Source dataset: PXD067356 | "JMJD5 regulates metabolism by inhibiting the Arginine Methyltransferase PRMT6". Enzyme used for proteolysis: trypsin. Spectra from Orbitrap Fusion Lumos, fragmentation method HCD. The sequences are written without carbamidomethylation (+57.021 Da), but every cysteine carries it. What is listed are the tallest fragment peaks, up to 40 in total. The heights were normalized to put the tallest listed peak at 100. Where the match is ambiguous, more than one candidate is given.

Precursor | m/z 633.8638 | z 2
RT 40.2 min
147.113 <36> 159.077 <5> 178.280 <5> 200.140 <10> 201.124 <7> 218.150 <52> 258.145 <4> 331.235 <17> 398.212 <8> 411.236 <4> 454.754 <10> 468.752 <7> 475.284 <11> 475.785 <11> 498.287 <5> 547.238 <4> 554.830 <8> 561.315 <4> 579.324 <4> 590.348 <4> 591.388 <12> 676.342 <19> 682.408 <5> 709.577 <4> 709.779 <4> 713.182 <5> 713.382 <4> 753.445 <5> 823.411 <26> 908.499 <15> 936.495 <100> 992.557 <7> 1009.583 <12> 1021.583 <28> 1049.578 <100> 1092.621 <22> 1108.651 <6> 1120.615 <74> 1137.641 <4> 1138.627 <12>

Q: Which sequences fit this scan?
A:
  SAVFRDFLLAK 99%

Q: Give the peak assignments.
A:
y1	147.113
y2	218.150
y3	331.235
y5	591.388
y8	1009.583
y9	1108.651
y9^2	554.830
y10^2	590.348
b2	159.077
b3	258.145
b5	561.315
b6	676.342
b7	823.411
b8	936.495
b8^2	468.752
b9	1049.578
b10	1120.615
y2-H2O	200.140
y2-NH3	201.124
y8-NH3	992.557
a8	908.499
a9	1021.583
a10	1092.621

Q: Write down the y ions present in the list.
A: y1, y2, y3, y5, y8, y9 and y10.

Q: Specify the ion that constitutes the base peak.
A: m/z 1049.578: b9, the first 9 residues (SAVFRDFLL), charge 1+.